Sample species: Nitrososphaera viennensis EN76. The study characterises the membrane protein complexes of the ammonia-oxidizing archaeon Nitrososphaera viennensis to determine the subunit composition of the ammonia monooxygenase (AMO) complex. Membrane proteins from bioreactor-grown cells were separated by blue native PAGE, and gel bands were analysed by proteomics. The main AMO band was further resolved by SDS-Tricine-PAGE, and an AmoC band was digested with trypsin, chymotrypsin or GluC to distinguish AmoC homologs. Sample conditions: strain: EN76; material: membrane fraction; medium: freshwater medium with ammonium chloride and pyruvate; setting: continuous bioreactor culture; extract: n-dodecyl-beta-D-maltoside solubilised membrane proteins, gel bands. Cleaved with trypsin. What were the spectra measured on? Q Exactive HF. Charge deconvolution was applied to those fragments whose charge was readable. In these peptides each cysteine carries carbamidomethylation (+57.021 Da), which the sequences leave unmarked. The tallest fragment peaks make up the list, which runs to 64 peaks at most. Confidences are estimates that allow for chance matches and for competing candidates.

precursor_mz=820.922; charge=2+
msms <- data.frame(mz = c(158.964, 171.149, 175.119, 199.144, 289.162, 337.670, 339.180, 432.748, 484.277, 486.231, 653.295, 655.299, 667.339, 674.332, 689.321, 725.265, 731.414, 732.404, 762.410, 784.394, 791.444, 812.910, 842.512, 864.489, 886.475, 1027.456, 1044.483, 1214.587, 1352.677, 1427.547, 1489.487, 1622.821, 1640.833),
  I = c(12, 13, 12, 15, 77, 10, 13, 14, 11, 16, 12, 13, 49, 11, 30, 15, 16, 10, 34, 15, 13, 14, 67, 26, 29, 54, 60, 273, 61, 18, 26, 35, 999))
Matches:
- VVLDGIPASDRNDGGR: 0.90
Mods: none; Intensity explained: 76%; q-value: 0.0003; Taxon: Nitrososphaera viennensis; Neutral mass: 1639.829 Da
Peak labels:
171.149 → a2
175.119 → y1
199.144 → b2
289.162 → y3
484.277 → b5
674.332 → y6
1027.456 → y10-NH3
1044.483 → y10
1214.587 → y12
1352.677 → b13
1640.833 → parent